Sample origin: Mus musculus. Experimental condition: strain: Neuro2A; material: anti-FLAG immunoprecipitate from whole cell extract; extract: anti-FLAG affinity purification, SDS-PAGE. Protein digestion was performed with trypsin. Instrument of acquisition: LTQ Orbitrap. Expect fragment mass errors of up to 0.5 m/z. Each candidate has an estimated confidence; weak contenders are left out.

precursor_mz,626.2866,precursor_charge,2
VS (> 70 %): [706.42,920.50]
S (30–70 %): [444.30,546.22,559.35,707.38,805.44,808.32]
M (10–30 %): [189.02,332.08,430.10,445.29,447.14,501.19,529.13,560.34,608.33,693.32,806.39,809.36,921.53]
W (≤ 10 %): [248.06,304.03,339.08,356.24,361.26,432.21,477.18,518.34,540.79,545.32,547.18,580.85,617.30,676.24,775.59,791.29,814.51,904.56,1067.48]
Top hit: (cam)-NC(cam)DVFDPVTK, probability 0.80; else other, probability 0.20
Identified fragments:
mz,ion
248.06,y2
304.03,a2
332.08,b2
430.10,b3-NH3
444.30,y4
445.29,y4 isotope
447.14,b3
518.34,a4
529.13,b4-NH3
540.79,y9^2+
546.22,b4
547.18,b4 isotope
559.35,y5
560.34,y5 isotope
617.30,p-H2O^2+
676.24,b5-NH3
693.32,b5
706.42,y6
707.38,y6 isotope
791.29,b6-NH3
805.44,y7
806.39,y7 isotope
808.32,b6
809.36,b6 isotope
920.50,y8
921.53,y8 isotope